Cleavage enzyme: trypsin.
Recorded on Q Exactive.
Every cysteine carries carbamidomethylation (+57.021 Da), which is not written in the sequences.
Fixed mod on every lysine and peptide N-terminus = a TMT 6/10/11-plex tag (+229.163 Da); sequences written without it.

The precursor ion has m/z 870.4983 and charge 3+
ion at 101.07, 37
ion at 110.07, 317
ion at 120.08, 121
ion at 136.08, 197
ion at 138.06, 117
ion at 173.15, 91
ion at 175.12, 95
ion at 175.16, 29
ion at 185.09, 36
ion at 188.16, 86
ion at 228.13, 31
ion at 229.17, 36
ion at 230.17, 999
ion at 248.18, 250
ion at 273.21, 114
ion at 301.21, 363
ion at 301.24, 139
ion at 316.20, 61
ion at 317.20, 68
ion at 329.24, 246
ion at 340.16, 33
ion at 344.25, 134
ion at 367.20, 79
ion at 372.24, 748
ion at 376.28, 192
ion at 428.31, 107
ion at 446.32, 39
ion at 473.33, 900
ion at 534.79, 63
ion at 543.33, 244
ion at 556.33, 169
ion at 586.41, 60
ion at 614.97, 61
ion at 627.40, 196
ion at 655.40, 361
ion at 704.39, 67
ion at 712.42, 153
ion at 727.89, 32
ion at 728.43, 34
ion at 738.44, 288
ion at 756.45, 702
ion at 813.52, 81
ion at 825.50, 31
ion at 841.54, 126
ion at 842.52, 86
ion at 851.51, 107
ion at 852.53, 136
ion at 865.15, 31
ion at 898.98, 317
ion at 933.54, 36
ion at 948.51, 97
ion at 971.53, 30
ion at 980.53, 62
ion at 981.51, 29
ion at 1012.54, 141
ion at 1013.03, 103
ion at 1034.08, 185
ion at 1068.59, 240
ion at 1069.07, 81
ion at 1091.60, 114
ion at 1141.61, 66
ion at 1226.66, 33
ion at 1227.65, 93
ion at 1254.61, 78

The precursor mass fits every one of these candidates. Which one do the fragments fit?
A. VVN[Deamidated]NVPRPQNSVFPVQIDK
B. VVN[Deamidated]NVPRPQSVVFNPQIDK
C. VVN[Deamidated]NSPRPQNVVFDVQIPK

Option C. Tally of matched b and y ions: 7 for A, 7 for B and 13 for C.

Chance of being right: 98%
Marked peaks: imm. Q 101.07, imm. F 120.08, intact tag 230.17, a1+ 301.24, b1+ 329.24, internal-PQN 340.16, y1+ 376.28, b2+ 428.31, y2+ 473.33, b3+ 543.33, y3+ 586.41, b14++ 898.98, y14++ 933.54, b15++ 948.51, b7-NH3+ 980.53, b16++ 1012.54, y16++ 1034.08, b17++ 1069.07, y17++ 1091.60